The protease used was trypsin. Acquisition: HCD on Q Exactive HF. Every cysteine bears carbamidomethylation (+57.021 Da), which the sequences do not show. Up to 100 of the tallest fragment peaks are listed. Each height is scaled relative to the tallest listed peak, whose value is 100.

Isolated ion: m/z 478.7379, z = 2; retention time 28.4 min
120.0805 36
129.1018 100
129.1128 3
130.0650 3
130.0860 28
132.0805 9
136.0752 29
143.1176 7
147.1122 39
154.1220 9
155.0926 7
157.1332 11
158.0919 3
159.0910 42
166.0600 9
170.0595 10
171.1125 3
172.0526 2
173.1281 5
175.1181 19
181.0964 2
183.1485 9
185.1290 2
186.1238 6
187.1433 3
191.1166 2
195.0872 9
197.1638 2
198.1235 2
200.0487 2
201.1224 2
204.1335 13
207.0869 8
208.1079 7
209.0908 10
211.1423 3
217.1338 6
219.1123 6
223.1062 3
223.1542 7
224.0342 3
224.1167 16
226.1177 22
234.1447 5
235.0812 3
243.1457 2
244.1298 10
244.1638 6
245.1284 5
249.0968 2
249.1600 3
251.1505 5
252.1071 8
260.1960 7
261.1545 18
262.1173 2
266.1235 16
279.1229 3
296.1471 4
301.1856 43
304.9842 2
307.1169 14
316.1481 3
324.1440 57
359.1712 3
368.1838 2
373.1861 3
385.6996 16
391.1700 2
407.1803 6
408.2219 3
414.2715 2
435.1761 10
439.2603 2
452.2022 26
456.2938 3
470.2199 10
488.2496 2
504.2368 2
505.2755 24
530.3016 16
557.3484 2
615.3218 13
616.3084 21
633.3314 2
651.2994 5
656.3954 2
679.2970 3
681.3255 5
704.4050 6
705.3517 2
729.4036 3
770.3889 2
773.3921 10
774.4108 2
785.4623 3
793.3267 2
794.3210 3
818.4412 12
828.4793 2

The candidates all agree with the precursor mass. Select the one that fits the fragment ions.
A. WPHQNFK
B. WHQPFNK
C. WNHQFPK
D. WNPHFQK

B. Matched b and y fragment ions: 4 for A, 9 for B, 4 for C and 3 for D.

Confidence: secure, 99%
Peak labels: 147.1122 -> y1 +K | 261.1545 -> y2 +N | 408.2219 -> y3 +F | 505.2755 -> y4 +P | 633.3314 -> y5 +Q | 770.3889 -> y6 +H | 385.6996 -> y6++ | 324.1440 -> b2 +WH | 452.2022 -> b3 +Q | 129.1018 -> y1-H2O | 130.0860 -> y1-NH3 | 243.1457 -> y2-H2O | 244.1298 -> y2-NH3 | 488.2496 -> y4-NH3 | 616.3084 -> y5-NH3 | 435.1761 -> b3-NH3 | 266.1235 -> b4-H2O++ | 679.2970 -> b5-NH3 | 296.1471 -> a2 | 470.2199 -> precursor-NH3++ | 359.1712 -> internal-PFN | 373.1861 -> internal-QPF | 120.0805 -> immonium F | 159.0910 -> immonium W
Probable second peptide in the scan: KVDSILPGK [z=2] - 204.1335 -> y2 | 301.1856 -> y3 | 414.2715 -> y4 | 656.3954 -> b6 | 828.4793 -> y8